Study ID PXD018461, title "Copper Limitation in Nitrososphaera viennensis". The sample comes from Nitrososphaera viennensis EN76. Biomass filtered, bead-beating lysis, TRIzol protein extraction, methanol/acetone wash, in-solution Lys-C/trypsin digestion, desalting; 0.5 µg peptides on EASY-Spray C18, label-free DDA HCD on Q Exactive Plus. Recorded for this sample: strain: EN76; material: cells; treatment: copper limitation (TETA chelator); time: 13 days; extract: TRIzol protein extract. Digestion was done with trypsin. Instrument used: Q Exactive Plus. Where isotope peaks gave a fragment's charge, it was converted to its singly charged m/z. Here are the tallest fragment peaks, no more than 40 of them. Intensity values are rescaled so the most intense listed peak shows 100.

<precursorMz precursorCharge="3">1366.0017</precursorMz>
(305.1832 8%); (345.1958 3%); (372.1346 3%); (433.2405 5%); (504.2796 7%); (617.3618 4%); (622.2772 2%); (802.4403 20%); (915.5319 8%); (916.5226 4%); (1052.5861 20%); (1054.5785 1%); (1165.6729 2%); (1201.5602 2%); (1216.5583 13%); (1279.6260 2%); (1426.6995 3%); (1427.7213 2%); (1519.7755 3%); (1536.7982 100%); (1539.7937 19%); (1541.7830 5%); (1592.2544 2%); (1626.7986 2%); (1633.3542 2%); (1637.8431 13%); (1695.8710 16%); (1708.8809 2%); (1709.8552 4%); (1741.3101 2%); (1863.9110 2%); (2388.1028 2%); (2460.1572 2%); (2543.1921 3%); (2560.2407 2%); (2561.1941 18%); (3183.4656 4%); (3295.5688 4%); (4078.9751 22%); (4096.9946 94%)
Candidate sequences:
  AMGLTDEDLNRPIIGVSTTC(cam)NEATPC(cam)NIHLGQLAQSAK | 90%
PTMs: carbamidomethylation on C20 and carbamidomethylation on C26
Monoisotopic mass: 4094.9823 Da
Precursor mass error: +0.2 ppm
Share of listed intensity explained: 59%
Backbone bonds with an ion: 15 of 37
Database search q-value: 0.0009
Protein: Dihydroxy-acid dehydratase (ilvD, A0A060HN71)
Position in protein: 23-60
Residues the ladder does not order: A1-R11, P12-I13, G15-V16, S17-E22, P25-N27, G31-Q32, S36-K38
Fragment assignments:
- 305.18: y_3
- 372.13: int PC(cam)N
- 433.24: y_4
- 504.28: y_5
- 617.36: y_6
- 622.28: int PC(cam)NIH
- 802.44: y_8
- 915.53: y_9
- 1052.59: y_10
- 1165.67: y_11
- 1216.56: b_11
- 1426.70: b_13
- 1519.78: y_14-NH3
- 1536.80: y_14
- 1539.79: b_14
- 1637.84: y_15
- 1695.87: b_16
- 1708.88: y_16
- 2388.10: b_22
- 2543.19: b_24-NH3